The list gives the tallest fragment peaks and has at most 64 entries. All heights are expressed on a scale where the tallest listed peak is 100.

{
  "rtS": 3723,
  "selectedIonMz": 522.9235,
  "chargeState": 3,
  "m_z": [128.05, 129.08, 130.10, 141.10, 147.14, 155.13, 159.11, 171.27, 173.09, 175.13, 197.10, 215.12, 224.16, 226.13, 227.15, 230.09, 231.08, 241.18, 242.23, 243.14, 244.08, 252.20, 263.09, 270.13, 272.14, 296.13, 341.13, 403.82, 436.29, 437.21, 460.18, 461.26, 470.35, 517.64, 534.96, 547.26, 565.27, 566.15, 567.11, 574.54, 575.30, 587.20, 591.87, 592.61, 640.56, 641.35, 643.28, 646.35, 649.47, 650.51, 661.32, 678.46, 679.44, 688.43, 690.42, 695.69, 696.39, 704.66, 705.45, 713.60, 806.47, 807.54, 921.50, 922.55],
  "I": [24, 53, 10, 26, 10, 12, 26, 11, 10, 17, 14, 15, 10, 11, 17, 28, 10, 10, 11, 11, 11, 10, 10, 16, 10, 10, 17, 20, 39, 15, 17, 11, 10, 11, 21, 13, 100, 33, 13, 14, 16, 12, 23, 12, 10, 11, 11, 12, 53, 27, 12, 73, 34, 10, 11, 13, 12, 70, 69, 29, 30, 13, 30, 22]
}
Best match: (ac)-VQDNFDKIEFNR
Conf.: good, 85%
Close rivals: none
Modified residues: acetylation on the N-terminus; Molecular formula: C69H103N19O23; Precursor mass error: +0.8 ppm; Cleavages seen: 10 of 11; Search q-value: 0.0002; Order not shown by the fragments: F10-N11
Identified fragments:
* 565.27 = y4
* 678.46 = y5
* 649.47 = y10^2
* 436.29 = y3
* 679.44 = y5 13C
* 566.15 = y4 13C
* 806.47 = y6
* 921.50 = y7
* 713.60 = y11^2
* 591.87 = y9^2
* 922.55 = y7 13C
* 534.96 = y8^2
* 403.82 = y6^2
* 175.13 = y1
* 270.13 = b2
* 437.21 = y3 13C
* 807.54 = y6 13C
* 547.26 = y4-18
* 661.32 = y5-17
* 646.35 = b5
* 242.23 = a2
* 252.20 = b2-18
* 272.14 = y2-17

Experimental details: Organisms in this study: Homo sapiens and Mus musculus. Recorded for this sample: extract: in-gel tryptic digest. Protein digestion was performed with trypsin. Tandem mass spectra were obtained on Orbitrap Fusion Lumos by means of HCD fragmentation. MS2 resolution: low (0.5 m/z tolerance).